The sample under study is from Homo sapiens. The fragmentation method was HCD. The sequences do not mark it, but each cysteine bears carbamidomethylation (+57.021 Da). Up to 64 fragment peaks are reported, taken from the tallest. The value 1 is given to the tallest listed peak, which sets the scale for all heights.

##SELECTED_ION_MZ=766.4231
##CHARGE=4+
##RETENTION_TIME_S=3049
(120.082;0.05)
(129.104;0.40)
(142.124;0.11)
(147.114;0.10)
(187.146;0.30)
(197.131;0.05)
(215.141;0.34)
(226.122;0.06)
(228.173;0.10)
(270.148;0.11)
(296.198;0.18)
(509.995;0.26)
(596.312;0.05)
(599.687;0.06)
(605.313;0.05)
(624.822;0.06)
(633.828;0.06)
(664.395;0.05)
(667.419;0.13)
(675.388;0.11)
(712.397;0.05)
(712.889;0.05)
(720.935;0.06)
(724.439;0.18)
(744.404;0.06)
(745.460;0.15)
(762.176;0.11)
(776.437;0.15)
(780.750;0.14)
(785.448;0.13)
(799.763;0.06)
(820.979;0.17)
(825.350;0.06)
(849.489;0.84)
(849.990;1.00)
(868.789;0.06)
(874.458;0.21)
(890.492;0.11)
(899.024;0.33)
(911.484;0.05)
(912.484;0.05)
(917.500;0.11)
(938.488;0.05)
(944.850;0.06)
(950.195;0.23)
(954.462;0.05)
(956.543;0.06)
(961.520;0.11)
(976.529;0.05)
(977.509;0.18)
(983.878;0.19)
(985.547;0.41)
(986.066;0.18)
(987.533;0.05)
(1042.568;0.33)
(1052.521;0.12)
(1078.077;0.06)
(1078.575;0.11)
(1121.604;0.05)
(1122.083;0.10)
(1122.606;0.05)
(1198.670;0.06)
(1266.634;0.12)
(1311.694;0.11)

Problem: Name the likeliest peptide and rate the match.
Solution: LTVKPQGPSADGDVGAELTRPLDKNEVKK (99%)

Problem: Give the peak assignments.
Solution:
849.990  y15++ isotope
849.489  y15++
129.104  y1-H2O
215.141  b2
899.024  y16++
1042.568  y19++
187.146  a2
950.195  y27+++
874.458  y25+++
983.878  y28+++
296.198  b3-H2O
724.439  b7
820.979  y14++
745.460  y6
776.437  y13-H2O++
785.448  y13++
667.419  b6
1266.634  b13
762.176  precursor-NH3++++
1078.575  y20++ isotope
228.173  VK internal
147.114  y1
226.122  PQ internal
633.828  b13++
720.935  y12++
956.543  y17++
1078.077  y20++
624.822  b13-H2O++
599.687  y16+++
664.395  y11++
976.529  y18-NH3++
197.131  b2-H2O
712.889  y27++++
1121.604  y21++